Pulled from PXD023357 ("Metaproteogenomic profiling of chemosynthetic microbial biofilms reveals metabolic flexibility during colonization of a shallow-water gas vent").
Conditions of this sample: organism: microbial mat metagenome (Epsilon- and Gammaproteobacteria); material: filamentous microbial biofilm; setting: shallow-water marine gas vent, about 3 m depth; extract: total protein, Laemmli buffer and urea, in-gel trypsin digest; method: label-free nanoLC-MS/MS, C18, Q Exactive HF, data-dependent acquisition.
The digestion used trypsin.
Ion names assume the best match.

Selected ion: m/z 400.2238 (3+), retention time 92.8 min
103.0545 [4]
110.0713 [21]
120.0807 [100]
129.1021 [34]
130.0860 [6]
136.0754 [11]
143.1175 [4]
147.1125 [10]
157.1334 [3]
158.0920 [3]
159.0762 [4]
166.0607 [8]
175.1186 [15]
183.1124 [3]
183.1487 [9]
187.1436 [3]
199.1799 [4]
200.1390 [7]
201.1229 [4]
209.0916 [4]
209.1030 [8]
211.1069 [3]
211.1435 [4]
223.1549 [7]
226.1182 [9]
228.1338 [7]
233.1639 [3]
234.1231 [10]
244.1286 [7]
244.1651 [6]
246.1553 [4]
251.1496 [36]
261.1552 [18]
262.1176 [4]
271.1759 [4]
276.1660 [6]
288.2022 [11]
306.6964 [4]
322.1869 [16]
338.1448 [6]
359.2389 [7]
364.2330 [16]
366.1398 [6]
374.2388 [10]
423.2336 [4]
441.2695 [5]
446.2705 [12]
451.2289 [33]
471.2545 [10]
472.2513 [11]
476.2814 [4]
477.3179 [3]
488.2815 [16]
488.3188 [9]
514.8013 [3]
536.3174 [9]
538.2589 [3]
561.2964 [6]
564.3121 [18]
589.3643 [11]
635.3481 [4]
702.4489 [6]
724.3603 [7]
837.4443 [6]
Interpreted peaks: 120.0807 -> imm. F, 251.1496 -> b2, 129.1021 -> y1-H2O, 451.2289 -> b4, 110.0713 -> imm. H, 261.1552 -> y2, 564.3121 -> b5, 488.2815 -> y4, 322.1869 -> b3, 147.1125 -> y1, 471.2545 -> y4-NH3, 234.1231 -> internal FN-CO, 374.2388 -> y3, 226.1182 -> b4++, 536.3174 -> a5, 209.1030 -> internal HA, 200.1390 -> internal NL-CO, 223.1549 -> a2, 228.1338 -> internal NL, 244.1286 -> y2-NH3, 130.0860 -> y1-NH3, 338.1448 -> internal HAE, 635.3481 -> y5, 423.2336 -> a4, 262.1176 -> internal FN
Matches:
- IHAELFNLNK (0.99)
Molecular formula: C55H87N15O15; Error: -0.9 ppm; Bond coverage: 8 of 9; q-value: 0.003; Measured neutral mass: 1197.650 Da